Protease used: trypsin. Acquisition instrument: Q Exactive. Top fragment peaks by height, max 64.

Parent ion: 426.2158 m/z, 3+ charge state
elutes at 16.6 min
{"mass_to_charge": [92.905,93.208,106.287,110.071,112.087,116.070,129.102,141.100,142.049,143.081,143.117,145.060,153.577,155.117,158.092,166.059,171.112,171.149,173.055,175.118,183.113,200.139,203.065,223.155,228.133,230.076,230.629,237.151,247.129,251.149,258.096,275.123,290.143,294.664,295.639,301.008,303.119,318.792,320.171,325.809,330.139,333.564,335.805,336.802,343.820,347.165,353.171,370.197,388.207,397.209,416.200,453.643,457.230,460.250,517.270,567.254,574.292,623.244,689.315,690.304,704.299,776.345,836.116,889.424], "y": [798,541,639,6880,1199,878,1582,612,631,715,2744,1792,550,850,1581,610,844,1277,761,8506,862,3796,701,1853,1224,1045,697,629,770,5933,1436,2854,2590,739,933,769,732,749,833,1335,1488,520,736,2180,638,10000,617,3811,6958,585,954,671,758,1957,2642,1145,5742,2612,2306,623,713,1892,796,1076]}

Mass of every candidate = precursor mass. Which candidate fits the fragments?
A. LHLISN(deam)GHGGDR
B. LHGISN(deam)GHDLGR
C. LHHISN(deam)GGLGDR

Option: C; peptide: LHHISN(deam)GGLGDR.

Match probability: 0.99
Peak identities: 110.071 is immonium H, 112.087 is immonium R-NH3, 143.117 is internal GL-CO, 145.060 is internal N(deam)G-CO, 158.092 is y1-NH3, 171.112 is internal GL, 173.055 is internal N(deam)G, 175.118 is y1, 203.065 is internal SN(deam), 223.155 is a2, 228.133 is internal GGL, 230.076 is internal N(deam)GG, 230.629 is y4^2, 247.129 is internal HH-CO, 251.149 is b2, 275.123 is internal HH, 290.143 is y2, 294.664 is b5^2, 330.139 is y3-NH3, 347.165 is y3, 370.197 is b3-H2O, 388.207 is b3, 457.230 is b9-NH3^2, 460.250 is y4, 517.270 is y5, 574.292 is y6, 689.315 is y7, 776.345 is y8, 889.424 is y9